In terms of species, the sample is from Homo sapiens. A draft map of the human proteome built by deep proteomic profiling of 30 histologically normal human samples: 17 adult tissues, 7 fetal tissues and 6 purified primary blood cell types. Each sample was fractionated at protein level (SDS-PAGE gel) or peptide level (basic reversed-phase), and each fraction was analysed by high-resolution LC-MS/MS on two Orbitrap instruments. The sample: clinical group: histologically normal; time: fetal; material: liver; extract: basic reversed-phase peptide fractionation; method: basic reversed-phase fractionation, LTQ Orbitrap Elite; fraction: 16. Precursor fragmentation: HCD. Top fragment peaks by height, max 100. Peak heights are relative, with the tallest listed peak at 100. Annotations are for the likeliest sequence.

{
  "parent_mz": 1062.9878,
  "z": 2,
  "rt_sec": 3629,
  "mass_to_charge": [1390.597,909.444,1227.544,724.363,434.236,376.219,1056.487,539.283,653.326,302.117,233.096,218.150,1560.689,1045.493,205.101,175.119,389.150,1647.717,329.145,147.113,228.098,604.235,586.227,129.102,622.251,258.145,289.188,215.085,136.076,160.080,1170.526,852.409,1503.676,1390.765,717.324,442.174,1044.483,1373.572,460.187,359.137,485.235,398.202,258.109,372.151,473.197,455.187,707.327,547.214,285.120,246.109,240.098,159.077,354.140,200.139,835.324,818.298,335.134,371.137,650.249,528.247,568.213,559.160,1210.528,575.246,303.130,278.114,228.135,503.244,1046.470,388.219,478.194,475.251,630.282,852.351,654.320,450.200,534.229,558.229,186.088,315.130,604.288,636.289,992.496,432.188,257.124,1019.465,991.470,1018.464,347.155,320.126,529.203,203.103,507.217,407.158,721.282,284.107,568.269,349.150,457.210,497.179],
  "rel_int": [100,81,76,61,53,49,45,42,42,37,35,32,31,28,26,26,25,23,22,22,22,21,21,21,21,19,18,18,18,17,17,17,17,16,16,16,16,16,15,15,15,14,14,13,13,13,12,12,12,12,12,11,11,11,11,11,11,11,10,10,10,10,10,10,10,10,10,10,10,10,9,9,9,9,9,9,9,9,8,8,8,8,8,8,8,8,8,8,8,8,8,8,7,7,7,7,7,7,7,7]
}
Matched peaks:
147.113,y1
218.150,y2
289.188,y3
376.219,y4
539.283,y5
653.326,y6
724.363,y7
909.444,y9
233.096,b2
320.126,b3
407.158,b4
478.194,b5
622.251,b7
129.102,y1-H2O
200.139,y2-H2O
215.085,b2-H2O
302.117,b3-H2O
389.150,b4-H2O
460.187,b5-H2O
547.214,b6-H2O
604.235,b7-H2O
717.324,b8-H2O
205.101,a2
450.200,a5
228.098,internal SSA-H2O
246.109,internal SSA
257.124,internal GQA
258.145,internal SGI
303.130,internal SASG
335.134,internal YGN
347.155,internal TSSA
349.150,internal ANY
136.076,imm. Y
Proposed sequence: MTSSASGIYGNFGQANYSAAK
Confidence: confident
PTMs: none | Precursor error: +1.3 ppm | Organism: Homo sapiens